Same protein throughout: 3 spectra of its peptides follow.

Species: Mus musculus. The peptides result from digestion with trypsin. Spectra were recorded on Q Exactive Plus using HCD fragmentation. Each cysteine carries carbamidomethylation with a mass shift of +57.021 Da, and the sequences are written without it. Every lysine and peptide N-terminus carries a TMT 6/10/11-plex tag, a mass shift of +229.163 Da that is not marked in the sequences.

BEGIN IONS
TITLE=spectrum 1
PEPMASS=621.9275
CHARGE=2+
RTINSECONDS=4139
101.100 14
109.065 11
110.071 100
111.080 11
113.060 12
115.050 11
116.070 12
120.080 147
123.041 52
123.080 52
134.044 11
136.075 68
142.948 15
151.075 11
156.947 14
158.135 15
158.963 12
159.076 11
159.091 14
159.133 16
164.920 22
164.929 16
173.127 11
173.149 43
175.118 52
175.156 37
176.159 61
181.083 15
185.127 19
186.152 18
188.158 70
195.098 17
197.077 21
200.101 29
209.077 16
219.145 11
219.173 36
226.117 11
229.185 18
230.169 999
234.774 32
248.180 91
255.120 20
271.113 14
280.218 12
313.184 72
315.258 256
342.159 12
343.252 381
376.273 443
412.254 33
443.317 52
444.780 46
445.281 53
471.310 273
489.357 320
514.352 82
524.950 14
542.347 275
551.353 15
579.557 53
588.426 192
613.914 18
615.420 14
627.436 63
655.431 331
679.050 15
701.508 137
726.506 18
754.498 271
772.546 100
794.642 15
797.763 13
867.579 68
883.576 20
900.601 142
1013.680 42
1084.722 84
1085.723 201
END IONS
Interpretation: LQALVLK
Match probability: 99%
Other contenders: none
Matched peaks:
230.169: intact tag
376.273: y1
343.252: b1
655.431: b4
489.357: y2
542.347: b3
471.310: b2
754.498: b5
315.258: a1
588.426: y3
900.601: y6
701.508: y4
772.546: y5
514.352: a3
313.184: QAL internal
867.579: b6
627.436: a4
443.317: a2
412.254: QALV internal
200.101: QA internal
883.576: y6-NH3
185.127: AL internal
726.506: a5

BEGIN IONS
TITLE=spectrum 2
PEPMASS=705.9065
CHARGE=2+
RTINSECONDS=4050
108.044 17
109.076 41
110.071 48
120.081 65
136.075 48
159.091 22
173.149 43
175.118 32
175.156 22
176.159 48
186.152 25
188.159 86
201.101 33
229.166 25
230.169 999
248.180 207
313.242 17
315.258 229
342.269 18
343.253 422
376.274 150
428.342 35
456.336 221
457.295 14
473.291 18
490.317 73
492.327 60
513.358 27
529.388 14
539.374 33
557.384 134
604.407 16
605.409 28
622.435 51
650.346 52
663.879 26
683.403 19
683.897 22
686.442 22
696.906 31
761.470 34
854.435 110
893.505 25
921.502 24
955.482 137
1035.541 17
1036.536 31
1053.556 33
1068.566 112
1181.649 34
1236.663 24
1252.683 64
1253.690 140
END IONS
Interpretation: LLTFGCNK
Match probability: 99%
Other contenders: none
Matched peaks:
230.169: intact tag
343.253: b1
315.258: a1
456.336: b2
376.274: y1
955.482: y6
557.384: b3
1068.566: y7
854.435: y5
490.317: y2
120.081: F immonium
650.346: y3
428.342: a2
761.470: b5
539.374: b3-H2O
696.906: precursor-H2O^2
893.505: a6
921.502: b6
686.442: b4-H2O
473.291: y2-NH3
1035.541: b7
529.388: a3

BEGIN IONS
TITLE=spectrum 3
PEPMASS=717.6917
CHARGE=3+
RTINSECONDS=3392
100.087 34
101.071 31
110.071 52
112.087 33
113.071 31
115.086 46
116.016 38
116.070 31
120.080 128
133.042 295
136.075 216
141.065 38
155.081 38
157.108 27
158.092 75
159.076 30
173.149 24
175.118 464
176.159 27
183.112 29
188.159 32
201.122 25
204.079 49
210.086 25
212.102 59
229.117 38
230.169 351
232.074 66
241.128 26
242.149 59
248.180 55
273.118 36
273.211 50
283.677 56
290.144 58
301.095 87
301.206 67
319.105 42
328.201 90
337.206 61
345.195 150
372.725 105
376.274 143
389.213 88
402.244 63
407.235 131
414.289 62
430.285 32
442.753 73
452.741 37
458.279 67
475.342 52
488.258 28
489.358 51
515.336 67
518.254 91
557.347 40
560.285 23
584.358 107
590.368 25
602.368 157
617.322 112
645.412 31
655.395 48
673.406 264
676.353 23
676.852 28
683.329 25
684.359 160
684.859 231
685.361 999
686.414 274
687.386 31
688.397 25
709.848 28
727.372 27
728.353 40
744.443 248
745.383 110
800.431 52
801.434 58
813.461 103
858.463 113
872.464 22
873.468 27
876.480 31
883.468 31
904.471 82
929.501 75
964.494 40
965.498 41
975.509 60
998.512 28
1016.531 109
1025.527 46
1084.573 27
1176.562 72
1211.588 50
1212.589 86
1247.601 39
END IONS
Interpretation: ALTSAACACSALQVEVDR
Match probability: 99%
Other contenders: none
Matched peaks:
175.118: y1
230.169: intact tag
133.042: C(cam) immonium
673.406: b5
744.443: b6
602.368: b4
858.463: y7
617.322: y5
745.383: y6
1016.531: y9
584.358: b4-H2O
518.254: y4
389.213: y3
301.095: ACS-H2O internal
904.471: b7
929.501: y8
158.092: y1-NH3
1176.562: y10
515.336: b3
301.206: b1
414.289: b2
975.509: b8
290.144: y2
273.211: a1
655.395: b5-H2O
319.105: ACS internal
728.353: y6-NH3
1247.601: y11
273.118: y2-NH3
112.087: R-NH3 immonium
876.480: a7
101.071: Q immonium
645.412: a5
727.372: y6-H2O
157.108: y1-H2O

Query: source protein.
Serine/threonine-protein kinase Nek9 (Nek9, Q8K1R7).

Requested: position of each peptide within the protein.
LLTFGCNK (618-625), ALTSAACACSALQVEVDR (889-906), LQALVLK (907-913).

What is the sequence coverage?
33 out of 984 residues (3%).